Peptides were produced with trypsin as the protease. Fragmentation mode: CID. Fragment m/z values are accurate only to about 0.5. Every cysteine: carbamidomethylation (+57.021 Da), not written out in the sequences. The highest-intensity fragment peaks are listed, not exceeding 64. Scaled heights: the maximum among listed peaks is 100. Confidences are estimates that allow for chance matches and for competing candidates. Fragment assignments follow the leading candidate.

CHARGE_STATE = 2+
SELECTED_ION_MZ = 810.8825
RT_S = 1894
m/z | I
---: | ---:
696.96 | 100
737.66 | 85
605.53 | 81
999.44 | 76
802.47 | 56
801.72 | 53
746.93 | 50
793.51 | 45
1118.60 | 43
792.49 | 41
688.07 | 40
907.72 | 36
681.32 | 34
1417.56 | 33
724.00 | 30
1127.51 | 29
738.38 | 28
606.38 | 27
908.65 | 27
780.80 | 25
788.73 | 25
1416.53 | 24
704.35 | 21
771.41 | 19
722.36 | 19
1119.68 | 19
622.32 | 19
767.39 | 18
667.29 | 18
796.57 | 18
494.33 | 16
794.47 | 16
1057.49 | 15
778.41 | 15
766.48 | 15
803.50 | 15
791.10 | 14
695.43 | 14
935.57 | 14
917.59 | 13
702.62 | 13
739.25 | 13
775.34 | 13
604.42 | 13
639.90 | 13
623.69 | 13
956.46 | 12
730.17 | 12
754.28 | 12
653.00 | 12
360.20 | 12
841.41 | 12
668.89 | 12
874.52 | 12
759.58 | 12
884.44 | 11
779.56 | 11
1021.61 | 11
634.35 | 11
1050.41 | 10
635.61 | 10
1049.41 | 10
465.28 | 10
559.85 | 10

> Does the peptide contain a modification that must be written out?
None to report.

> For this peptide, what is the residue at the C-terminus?
Lysine, i.e. K.

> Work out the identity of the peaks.
494.33 = y(4); 622.32 = y(5); 874.52 = y(7); 1021.61 = y(8); 1118.60 = y(9); 559.85 = y(9)++; 639.90 = y(10)++; 696.96 = y(11)++; 884.44 = b(7); 999.44 = b(8); 1127.51 = b(9); 681.32 = b(11)++; 604.42 = y(5)-H2O; 801.72 = parent-H2O++; 1119.68 = y(9) M+1

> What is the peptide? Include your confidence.
#1 LDNCPFHDQPHLK [very high, 99%]